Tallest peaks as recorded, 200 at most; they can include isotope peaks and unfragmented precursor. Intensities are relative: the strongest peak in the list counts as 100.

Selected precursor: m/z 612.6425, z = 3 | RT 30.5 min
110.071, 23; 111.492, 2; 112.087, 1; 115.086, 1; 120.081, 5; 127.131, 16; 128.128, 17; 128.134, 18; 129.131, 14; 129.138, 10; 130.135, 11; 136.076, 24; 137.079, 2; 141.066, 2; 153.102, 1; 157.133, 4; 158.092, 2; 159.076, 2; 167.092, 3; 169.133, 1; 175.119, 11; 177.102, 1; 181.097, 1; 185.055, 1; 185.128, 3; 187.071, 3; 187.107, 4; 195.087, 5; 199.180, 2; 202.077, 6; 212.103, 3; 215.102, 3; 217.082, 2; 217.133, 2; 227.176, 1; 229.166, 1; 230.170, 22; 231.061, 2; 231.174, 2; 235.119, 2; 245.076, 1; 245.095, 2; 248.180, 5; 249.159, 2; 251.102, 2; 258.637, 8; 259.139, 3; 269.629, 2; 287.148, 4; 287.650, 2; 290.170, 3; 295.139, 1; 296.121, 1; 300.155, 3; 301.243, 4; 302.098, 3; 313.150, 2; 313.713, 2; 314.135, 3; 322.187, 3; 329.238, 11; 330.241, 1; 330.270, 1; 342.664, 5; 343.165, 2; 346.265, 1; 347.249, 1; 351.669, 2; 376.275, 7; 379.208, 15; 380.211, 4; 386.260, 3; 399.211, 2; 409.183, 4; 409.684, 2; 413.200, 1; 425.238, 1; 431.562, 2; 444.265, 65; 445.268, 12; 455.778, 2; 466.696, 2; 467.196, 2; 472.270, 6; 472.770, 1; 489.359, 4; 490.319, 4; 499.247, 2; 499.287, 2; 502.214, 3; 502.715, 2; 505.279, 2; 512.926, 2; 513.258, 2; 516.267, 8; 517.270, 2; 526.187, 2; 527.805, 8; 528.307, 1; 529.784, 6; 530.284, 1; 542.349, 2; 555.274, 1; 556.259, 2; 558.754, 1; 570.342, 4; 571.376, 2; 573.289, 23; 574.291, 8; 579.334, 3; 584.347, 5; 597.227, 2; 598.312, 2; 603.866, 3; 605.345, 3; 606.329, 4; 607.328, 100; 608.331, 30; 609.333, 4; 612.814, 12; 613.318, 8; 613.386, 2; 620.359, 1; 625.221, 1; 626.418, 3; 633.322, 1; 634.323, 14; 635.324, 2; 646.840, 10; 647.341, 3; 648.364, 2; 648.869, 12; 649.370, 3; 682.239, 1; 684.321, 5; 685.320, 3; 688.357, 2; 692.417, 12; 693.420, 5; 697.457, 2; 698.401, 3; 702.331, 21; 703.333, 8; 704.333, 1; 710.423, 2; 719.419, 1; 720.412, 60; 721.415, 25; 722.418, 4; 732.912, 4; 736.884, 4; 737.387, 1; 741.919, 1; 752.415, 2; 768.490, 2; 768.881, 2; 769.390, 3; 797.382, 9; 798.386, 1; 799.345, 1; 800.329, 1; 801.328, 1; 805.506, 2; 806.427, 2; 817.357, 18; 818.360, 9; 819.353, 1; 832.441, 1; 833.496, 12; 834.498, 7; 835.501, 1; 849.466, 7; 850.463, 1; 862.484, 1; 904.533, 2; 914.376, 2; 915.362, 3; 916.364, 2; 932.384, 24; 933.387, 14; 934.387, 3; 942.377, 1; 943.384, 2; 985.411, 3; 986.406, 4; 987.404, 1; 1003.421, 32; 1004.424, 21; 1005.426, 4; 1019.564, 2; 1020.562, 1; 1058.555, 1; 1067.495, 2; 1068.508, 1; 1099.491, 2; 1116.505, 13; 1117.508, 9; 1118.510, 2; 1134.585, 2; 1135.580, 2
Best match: [TMT6plex]-VN[Deamidated]YILADDEGHGFR (confidence 99%)
Precursor error: +0.2 ppm | Explained intensity: 76% | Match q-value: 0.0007
Fragment assignments: 175.119 y1, 322.187 y2, 379.208 y3, 516.267 y4, 258.637 y4++, 573.289 y5, 287.148 y5++, 702.331 y6, 351.669 y6++, 817.357 y7, 409.183 y7++, 932.384 y8, 466.696 y8++, 1003.421 y9, 502.214 y9++, 1116.505 y10, 558.754 y10++, 329.238 b1, 444.265 b2, 607.328 b3, 720.412 b4, 833.496 b5, 904.533 b6, 1019.564 b7, 1134.585 b8, 158.092 y1-NH3, 556.259 y5-NH3, 684.321 y6-H2O, 342.664 y6-H2O++, 799.345 y7-H2O, 800.329 y7-NH3, 914.376 y8-H2O, 915.362 y8-NH3, 985.411 y9-H2O, 301.243 a1, 579.334 a3, 692.417 a4, 805.506 a5, 157.133 LA-CO internal, 159.076 AD-CO internal, 167.092 GH-CO internal, 185.128 LA internal, 187.071 AD internal, 195.087 GH internal, 199.180 IL-CO internal, 217.082 DE-CO internal, 227.176 IL internal, 231.061 DD internal, 245.076 DE internal, 300.155 LAD internal, 302.098 ADD internal, 110.071 imm(H), 112.087 imm(R-NH3), 120.081 imm(F), 136.076 imm(Y), 230.170 whole tag, 127.131 tag reporter, 128.128 tag reporter, 128.134 tag reporter, 129.131 tag reporter, 129.138 tag reporter, 130.135 tag reporter, 137.079 imm(Y) isotope, 231.174 whole tag isotope, 259.139 y4++ isotope, 287.650 y5++ isotope, 330.241 b1 isotope, 343.165 y6-H2O++ isotope, 380.211 y3 isotope, 409.684 y7++ isotope, 445.268 b2 isotope, 467.196 y8++ isotope, 502.715 y9++ isotope, 517.270 y4 isotope, 574.291 y5 isotope, 608.331 b3 isotope, 609.333 b3 2nd isotope, 685.320 y6-H2O isotope, 693.420 a4 isotope, 703.333 y6 isotope, 704.333 y6 2nd isotope, 721.415 b4 isotope, 722.418 b4 2nd isotope, 801.328 y7-NH3 isotope, 818.360 y7 isotope, 834.498 b5 isotope, 835.501 b5 2nd isotope, 916.364 y8-NH3 isotope, 933.387 y8 isotope, 934.387 y8 2nd isotope, 986.406 y9-H2O isotope, 987.404 y9-H2O 2nd isotope, 1004.424 y9 isotope, 1005.426 y9 2nd isotope, 1020.562 b7 isotope, 1117.508 y10 isotope, 1118.510 y10 2nd isotope, 1135.580 b8 isotope

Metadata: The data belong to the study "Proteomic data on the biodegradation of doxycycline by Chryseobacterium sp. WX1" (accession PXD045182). Source species: Chryseobacterium sp. P567. The sample: strain: WX1; material: cells; time: 24 h; medium: doxycycline degradation medium. The proteins underwent trypsin digestion. These are HCD spectra acquired on Orbitrap Exploris 480.